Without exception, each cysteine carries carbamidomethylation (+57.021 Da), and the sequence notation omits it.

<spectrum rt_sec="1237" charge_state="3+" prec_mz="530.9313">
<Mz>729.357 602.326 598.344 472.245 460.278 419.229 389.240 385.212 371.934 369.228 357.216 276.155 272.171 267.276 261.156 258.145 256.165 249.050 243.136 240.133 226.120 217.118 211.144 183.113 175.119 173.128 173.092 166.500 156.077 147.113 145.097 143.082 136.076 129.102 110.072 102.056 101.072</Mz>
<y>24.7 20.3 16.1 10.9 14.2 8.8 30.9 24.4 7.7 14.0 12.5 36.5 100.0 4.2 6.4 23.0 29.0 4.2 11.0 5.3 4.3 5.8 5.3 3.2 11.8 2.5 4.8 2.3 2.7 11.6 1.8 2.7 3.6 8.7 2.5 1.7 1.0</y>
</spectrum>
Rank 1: KEVDEQM(+15.99)LNVQNK (prob. 99%)
Modified residues: oxidation on M7
Molecular formula: C65H111N19O25S
Error: +0.1 ppm
Bond coverage: 6 of 12
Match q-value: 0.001
Peptide ends: one end was not made by the enzyme
Fragment matches:
b2+	258.145
y5+	602.326
b3+	357.216
y1+	147.113
b4+	472.245
y1-H2O+	129.102
y2+	261.156
b2-H2O+	240.133
imm E	102.056
imm Q	101.072

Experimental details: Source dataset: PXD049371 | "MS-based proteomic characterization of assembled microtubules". Source organism: Bos taurus. The study examines whether GDP-tubulin can assemble into microtubules. Proteomics compares the protein content of tubulin purified from bovine brain (Total) with microtubules grown from stable GMPCPP seeds in the presence of GDP-tubulin or GTP-tubulin. Experimental condition: material: purified brain tubulin; treatment: none (purified tubulin). The digesting enzyme was trypsin. Instrument | Q Exactive HF.